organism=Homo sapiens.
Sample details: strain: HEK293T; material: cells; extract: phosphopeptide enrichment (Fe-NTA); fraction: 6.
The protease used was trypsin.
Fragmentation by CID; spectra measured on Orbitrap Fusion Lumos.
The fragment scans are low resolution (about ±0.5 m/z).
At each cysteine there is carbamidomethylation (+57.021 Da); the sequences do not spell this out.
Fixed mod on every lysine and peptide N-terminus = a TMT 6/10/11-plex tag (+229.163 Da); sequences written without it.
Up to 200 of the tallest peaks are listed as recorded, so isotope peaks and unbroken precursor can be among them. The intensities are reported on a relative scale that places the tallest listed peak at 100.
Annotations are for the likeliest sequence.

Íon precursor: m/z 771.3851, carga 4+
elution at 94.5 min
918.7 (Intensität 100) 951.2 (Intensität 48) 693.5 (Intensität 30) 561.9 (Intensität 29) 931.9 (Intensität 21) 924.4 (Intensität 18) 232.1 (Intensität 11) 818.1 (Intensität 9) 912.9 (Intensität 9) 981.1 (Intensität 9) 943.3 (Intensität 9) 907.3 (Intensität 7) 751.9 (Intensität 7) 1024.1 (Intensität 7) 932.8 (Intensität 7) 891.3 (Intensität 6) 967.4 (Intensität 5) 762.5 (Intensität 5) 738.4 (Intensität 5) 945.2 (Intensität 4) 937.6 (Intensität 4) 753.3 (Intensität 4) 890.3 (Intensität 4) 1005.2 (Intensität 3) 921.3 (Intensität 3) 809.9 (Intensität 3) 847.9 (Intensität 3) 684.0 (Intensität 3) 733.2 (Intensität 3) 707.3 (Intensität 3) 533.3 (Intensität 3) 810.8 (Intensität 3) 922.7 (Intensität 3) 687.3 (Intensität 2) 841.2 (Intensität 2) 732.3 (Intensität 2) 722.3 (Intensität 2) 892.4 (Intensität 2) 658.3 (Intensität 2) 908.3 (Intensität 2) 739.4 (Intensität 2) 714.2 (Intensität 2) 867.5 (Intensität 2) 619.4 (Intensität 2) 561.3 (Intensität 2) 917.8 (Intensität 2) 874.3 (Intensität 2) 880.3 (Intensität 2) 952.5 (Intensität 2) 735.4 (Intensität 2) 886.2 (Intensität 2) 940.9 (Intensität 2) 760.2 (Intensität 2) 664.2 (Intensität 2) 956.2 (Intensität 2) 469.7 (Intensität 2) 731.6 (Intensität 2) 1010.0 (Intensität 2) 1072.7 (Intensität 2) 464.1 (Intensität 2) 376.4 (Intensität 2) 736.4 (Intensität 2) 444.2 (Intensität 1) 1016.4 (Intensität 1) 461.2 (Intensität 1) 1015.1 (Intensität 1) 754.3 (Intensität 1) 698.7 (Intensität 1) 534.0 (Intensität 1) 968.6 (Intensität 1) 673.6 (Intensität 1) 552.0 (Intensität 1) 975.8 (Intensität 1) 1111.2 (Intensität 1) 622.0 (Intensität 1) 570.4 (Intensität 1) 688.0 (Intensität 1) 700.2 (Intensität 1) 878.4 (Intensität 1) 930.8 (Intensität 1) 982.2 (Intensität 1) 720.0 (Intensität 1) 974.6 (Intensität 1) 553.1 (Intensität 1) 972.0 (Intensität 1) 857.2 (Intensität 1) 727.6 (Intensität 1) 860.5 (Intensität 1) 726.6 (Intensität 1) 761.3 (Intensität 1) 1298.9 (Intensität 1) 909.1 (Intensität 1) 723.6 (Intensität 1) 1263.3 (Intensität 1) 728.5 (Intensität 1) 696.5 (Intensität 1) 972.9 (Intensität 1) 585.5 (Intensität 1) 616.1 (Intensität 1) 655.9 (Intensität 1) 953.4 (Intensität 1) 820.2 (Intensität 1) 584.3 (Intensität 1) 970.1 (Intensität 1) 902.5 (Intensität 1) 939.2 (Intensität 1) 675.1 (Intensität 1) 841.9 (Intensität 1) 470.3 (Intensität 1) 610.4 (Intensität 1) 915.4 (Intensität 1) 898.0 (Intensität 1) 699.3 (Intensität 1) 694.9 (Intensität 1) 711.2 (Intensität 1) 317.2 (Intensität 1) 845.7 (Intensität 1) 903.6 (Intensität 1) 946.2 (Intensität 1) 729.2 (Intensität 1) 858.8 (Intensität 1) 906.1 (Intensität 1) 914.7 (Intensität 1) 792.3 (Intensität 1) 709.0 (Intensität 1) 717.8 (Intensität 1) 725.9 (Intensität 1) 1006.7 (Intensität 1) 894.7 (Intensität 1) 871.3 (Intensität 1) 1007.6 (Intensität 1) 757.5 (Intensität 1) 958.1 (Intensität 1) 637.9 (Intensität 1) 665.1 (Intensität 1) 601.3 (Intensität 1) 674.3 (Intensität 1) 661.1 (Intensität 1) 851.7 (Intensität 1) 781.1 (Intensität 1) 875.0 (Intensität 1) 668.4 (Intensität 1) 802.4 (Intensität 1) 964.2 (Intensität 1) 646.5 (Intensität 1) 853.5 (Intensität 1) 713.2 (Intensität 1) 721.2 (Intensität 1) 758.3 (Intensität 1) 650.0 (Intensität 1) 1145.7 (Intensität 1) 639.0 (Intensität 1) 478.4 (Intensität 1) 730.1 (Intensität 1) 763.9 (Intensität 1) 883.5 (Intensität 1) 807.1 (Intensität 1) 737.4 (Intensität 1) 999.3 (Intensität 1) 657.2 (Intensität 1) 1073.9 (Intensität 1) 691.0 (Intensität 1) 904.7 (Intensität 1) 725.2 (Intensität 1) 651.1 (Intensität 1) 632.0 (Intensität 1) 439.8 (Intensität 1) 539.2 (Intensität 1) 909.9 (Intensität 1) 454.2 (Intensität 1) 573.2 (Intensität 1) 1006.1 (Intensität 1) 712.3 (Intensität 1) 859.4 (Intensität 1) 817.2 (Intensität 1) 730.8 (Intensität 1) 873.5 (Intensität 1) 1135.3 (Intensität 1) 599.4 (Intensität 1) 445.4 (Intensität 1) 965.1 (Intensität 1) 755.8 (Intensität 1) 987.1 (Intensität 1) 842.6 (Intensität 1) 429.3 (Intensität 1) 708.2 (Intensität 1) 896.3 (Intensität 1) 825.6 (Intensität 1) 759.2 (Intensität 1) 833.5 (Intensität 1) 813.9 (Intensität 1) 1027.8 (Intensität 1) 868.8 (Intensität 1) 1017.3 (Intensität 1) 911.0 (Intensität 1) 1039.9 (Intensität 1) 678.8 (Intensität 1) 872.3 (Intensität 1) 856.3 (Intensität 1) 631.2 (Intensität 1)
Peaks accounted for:
| m/z | ion |
|---|---|
| 918.7 | b22-H3PO4^3+ |
| 951.2 | b22^3+ |
| 693.5 | y18^3+ |
| 561.9 | y10^2+ |
| 931.9 | b14-H3PO4^2+ |
| 924.4 | y16-NH3^2+ |
| 232.1 | y2 |
| 818.1 | y21^3+ |
| 912.9 | b21^3+ |
| 981.1 | b14^2+ |
| 907.3 | b6-H3PO4 |
| 1024.1 | b16-H3PO4^2+ |
| 967.4 | b15-H3PO4^2+ |
| 762.5 | b4 |
| 890.3 | b5 |
| 1005.2 | b6 |
| 809.9 | b12-H3PO4^2+ |
| 684.0 | y12^2+ |
| 533.3 | b3-H3PO4 |
| 908.3 | b6-H3PO4 13C |
| 619.4 | y11^2+ |
| 874.3 | b13-H3PO4^2+ |
| 1006.1 | b6 13C |
Putative IDs: {"SFS(ph)MQDLTLIRDEDALPLQRPDGR": "leaning, 75%", "S(ph)FSMQDLTLIRDEDALPLQRPDGR": "doubtful, 20%"}
Protein: Receptor expression-enhancing protein 2 (REEP2, Q9BRK0)
Protein's organism: Homo sapiens